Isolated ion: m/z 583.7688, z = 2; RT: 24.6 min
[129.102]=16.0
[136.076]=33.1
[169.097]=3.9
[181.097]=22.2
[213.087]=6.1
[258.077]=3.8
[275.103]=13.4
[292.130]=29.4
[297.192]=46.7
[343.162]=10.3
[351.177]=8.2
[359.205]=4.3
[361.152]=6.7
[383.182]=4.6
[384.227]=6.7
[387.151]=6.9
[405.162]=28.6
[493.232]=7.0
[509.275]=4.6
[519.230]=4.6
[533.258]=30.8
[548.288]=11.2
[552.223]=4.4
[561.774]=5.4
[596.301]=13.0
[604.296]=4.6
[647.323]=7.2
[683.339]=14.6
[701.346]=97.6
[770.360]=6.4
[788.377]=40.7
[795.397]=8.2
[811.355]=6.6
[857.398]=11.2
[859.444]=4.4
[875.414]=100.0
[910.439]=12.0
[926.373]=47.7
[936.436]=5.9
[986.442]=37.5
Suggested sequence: YQSSPAKPDSS
Certainty: confident, 99%
Mods: none
Elemental formula: C49H75N13O20
Mass error: -1.8 ppm
Explained intensity: 77%
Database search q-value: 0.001
Protein match: Band 3 anion transport protein (SLC4A1, P02730)
Location: 347-357
Taxon: Homo sapiens
Residues whose order the peaks leave open: Y1-Q2, P8-S11
Peak labels:
136.076	Imm-Y
169.097	PA internal
213.087	PD internal
275.103	b2-NH3
292.130	b2
297.192	PAK internal
343.162	SSPA internal
351.177	y7++
361.152	b3-H2O
384.227	SPAK internal
387.151	y4-H2O
405.162	y4
493.232	y10-H2O++
509.275	PAKPD internal
533.258	y5
596.301	PAKPDS internal
604.296	y6
683.339	y7-H2O
701.346	y7
770.360	y8-H2O
788.377	y8
857.398	y9-H2O
875.414	y9
986.442	y10-NH3

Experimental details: Organism(s): Homo sapiens. Sample conditions: material: synovial tissue biopsy; clinical group: rheumatoid arthritis, lymphoid pathotype; treatment: none (treatment-naive); extract: total proteome. The protease used was trypsin. Tandem mass spectra were obtained on Q Exactive.